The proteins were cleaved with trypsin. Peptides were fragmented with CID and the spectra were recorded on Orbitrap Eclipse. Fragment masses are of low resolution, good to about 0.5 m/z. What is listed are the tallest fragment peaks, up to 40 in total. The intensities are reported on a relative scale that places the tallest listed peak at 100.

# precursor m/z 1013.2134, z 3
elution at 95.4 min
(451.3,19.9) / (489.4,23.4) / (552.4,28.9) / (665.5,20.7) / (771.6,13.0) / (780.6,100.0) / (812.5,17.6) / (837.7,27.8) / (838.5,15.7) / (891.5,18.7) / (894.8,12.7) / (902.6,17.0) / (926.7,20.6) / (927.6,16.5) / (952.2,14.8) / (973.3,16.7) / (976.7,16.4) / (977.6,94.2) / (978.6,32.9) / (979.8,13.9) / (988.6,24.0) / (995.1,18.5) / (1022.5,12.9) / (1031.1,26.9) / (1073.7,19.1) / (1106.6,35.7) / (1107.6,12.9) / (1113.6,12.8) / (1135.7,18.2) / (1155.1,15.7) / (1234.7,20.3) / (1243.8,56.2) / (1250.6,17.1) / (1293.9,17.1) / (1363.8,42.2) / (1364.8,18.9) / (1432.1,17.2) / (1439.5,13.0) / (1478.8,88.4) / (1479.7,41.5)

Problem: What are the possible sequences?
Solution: [+304.2071]-LLDNEVFDLDPDLQEPSQITK[+304.2071]
Reliability: secure

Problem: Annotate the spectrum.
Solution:
  451.3 y1
  552.4 y2
  665.5 y3
  977.6 y6
  489.4 y6++
  1106.6 y7
  1234.7 y8
  780.6 y11++
  894.8 y13++
  952.2 y14++
  988.6 b6
  1135.7 b7
  1250.6 b8
  1363.8 b9
  1478.8 b10
  902.6 b13++
  1031.1 b15++
  1243.8 b19++
  771.6 y11-H2O++
  978.6 y6 iso1
  1107.6 y7 iso1
  1364.8 b9 iso1
  1479.7 b10 iso1

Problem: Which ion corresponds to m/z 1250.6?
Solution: The ion b8 accounts for m/z 1250.6: the first 8 residues (LLDNEVFD), charge 1+.

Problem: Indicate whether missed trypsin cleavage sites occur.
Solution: None.

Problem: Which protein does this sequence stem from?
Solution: TBC1 domain family member 8 (TBC1D8, O95759), residues 255 to 275.

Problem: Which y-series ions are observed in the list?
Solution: y1, y2, y3, y6, y7, y8, y11, y13 and y14.